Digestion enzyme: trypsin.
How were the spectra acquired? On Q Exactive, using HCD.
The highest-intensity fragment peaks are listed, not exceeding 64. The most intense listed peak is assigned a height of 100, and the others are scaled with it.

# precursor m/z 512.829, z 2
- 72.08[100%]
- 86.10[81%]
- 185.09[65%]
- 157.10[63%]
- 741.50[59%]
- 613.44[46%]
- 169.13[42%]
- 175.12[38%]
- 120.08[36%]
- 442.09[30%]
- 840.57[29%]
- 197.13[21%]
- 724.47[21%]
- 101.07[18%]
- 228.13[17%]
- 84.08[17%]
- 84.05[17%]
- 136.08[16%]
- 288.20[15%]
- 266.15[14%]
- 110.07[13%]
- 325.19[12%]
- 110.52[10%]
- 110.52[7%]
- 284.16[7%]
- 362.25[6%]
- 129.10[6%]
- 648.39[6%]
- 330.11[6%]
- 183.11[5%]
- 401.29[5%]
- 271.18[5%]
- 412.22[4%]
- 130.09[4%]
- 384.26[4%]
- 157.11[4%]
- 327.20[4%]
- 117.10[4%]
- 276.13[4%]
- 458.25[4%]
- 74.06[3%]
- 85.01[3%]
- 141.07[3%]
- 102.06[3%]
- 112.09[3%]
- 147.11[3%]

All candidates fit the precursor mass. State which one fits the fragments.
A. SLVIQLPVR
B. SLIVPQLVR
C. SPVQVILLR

C, that is, SPVQVILLR.

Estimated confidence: high
Peaks accounted for: 175.12 y1 | 288.20 y2 | 401.29 y3 | 613.44 y5 | 741.50 y6 | 840.57 y7 | 185.09 b2 | 284.16 b3 | 412.22 b4 | 157.11 y1-H2O | 271.18 y2-NH3 | 384.26 y3-NH3 | 724.47 y6-NH3 | 266.15 b3-H2O | 157.10 a2 | 169.13 int. PV-CO | 197.13 int. PV | 228.13 int. VQ | 325.19 int. PVQ | 327.20 int. VQV | 72.08 Imm-V | 84.05 Imm-Q-NH3 | 86.10 Imm-L/I | 101.07 Imm-Q | 112.09 Imm-R-NH3